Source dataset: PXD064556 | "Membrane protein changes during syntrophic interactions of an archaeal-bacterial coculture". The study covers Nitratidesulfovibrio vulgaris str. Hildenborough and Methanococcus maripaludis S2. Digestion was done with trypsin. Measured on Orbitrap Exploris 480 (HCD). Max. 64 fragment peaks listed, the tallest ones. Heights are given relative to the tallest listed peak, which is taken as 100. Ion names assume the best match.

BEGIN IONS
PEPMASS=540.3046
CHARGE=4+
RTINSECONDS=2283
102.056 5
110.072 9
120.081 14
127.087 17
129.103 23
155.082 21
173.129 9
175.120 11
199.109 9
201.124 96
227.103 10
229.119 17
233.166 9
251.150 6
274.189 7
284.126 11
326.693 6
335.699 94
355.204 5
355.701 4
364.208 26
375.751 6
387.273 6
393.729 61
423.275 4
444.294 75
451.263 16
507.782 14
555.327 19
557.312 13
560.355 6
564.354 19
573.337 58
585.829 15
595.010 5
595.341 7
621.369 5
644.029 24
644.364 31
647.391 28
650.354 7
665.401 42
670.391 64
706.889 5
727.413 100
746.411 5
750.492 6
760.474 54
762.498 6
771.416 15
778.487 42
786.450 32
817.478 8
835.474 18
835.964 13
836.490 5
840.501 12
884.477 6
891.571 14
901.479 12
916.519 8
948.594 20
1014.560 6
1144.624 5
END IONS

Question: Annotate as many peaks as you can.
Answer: 560.355: y4; 786.450: y6 +PE; 393.729: y6++; 901.479: y7 +D; 1014.560: y8 +I; 507.782: y8++; 557.312: y9++ +V; 585.829: y10++ +G; 650.354: y11++ +E; 706.889: y12++ +L; 771.416: y13++ +E; 835.474: y14++ +K; 595.010: y15+++ +L; 644.029: y16+++ +F; 229.119: b2 +DI; 746.411: b6; 1144.624: b10; 129.103: y1-H2O; 201.124: a2; 102.056: imm E; 120.081: imm F; 595.341: y15+++ iso1; 644.364: y16+++ iso1

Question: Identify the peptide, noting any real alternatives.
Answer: DIFLKELEGVIDPEEKRK (very high)
Likely co-fragmented peptide: SLIHLTLLGPEGLVR/3 at m/z 540.00, with 175.120: y1; 274.189: y2; 387.273: y3; 444.294: y4; 564.354: b5; 573.337: y5; 665.401: b6; 670.391: y6; 727.413: y7; 778.487: b7; 840.501: y8; 891.571: b8; 948.594: b9